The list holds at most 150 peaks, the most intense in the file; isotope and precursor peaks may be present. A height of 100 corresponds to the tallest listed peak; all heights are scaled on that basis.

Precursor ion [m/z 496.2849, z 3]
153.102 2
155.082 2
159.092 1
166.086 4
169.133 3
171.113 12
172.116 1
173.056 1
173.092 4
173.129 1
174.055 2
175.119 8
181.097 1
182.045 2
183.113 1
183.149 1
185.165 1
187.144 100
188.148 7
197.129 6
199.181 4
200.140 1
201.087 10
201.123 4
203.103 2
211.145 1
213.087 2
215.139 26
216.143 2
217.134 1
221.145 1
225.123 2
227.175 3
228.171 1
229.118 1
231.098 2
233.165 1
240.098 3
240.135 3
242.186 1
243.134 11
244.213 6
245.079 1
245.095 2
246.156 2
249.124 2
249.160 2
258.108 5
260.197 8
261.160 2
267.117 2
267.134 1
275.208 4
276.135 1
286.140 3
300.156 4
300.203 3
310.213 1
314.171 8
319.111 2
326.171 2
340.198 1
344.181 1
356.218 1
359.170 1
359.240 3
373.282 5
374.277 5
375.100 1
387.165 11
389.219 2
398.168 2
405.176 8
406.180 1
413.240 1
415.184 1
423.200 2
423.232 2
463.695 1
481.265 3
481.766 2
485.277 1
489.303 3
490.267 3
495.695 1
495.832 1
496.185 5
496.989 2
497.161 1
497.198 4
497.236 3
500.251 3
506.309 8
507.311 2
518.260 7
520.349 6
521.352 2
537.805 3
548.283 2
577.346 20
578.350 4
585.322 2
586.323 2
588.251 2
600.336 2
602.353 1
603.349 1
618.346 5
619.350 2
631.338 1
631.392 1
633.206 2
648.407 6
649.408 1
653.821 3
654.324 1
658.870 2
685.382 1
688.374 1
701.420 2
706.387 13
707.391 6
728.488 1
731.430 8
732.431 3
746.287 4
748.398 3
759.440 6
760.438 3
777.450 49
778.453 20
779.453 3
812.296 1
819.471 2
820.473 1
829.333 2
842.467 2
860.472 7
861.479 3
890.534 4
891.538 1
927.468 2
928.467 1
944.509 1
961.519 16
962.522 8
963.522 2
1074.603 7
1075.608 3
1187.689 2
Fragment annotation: 153.102: b2-H2O, 171.113: b2, 172.116: b2 13C, 275.208: y2, 300.156: b3, 374.277: y3, 413.240: b4, 481.265: y8++, 481.766: y8++ 13C, 489.303: y4, 537.805: y9++, 600.336: y5-H2O, 618.346: y5, 619.350: y5 13C, 658.870: y11++, 685.382: y12-H2O++, 731.430: y6, 732.431: y6 13C, 842.467: y7-H2O, 860.472: y7, 861.479: y7 13C, 961.519: y8, 962.522: y8 13C, 963.522: y8 13C2, 1074.603: y9, 1075.608: y9 13C, 1187.689: y10
Candidate: VAELLTELEDVKK
Reliability: 99%
Explained intensity: 17%
Bonds covered: 10 of 12
Protein's organism: Entamoeba histolytica
Observed mass: 1485.833 Da
Probably co-isolated: TIEQFLLK, charge 2, m/z 496.30; its peaks: 215.139: b2, 260.197: y2, 344.181: b3, 373.282: y3, 520.349: y4, 648.407: y5, 777.450: y6, 890.534: y7

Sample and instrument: Sampled organism(s): Entamoeba histolytica HM-1:IMSS. The sample: strain: HM-1:IMSS; material: trophozoites; genotype: HA-EhRacM overexpression; treatment: DSP crosslinking; medium: BIS medium; extract: anti-HA co-immunoprecipitation eluate. Proteins were proteolysed with trypsin. MS instrument: Orbitrap Fusion Lumos.